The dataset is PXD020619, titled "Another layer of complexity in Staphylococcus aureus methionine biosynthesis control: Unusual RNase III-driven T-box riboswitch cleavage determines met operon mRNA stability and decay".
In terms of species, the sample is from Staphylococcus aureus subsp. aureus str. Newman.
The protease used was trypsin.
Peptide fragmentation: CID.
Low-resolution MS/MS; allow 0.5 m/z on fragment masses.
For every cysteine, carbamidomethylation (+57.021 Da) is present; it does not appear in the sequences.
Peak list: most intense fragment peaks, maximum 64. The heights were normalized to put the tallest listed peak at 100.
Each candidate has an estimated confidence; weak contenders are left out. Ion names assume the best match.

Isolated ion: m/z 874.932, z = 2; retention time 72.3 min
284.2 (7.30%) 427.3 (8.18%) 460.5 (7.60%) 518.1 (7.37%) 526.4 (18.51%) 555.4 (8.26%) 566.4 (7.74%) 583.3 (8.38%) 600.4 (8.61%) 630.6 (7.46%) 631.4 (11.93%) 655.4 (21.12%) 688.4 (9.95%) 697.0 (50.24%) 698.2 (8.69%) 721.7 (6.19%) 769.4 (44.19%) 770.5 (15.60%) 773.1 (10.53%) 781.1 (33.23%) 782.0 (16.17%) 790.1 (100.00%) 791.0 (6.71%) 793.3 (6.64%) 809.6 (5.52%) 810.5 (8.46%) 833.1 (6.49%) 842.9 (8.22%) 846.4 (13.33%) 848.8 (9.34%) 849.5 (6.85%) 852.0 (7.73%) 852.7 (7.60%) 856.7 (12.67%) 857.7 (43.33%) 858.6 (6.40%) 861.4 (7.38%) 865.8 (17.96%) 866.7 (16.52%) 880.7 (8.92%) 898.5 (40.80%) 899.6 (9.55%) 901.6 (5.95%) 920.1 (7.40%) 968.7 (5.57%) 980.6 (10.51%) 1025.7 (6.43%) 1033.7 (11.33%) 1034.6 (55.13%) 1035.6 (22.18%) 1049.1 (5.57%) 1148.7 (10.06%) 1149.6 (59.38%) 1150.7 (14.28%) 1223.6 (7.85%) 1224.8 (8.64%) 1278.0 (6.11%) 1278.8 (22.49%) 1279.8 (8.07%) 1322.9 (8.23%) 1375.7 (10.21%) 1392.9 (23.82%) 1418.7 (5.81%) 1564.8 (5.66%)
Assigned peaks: 427.3 = y3 +IER[Label:13C(6)15N(4)], 526.4 = y4 +V, 655.4 = y5 +E, 769.4 = y6 +N, 898.5 = y7 +E, 1034.6 = y8 +K[Label:13C(6)15N(2)], 518.1 = y8 2+, 1149.6 = y9 +D, 1278.8 = y10 +E, 1392.9 = y11 +N, 697.0 = y11 2+, 790.1 = y12 2+ +W, 846.4 = y13 2+ +L, 600.4 = b5, 980.6 = b8 +DK[Label:13C(6)15N(2)]E, 1223.6 = b10 +NE, 1564.8 = b13 +VIE, 566.4 = y9-H2O 2+, 1375.7 = y11-NH3, 781.1 = y12-H2O 2+, 583.3 = b5-NH3, 1418.7 = b12-NH3, 865.8 = parent-H2O 2+, 770.5 = y6 M+1, 899.6 = y7 M+1, 1035.6 = y8 M+1, 1150.7 = y9 M+1, 1279.8 = y10 M+1
ID: GLWNEDK[Label:13C(6)15N(2)]ENEVIER[Label:13C(6)15N(4)] (confident, 99%)
Matched intensity: 66%; Observed mass: 1747.849 Da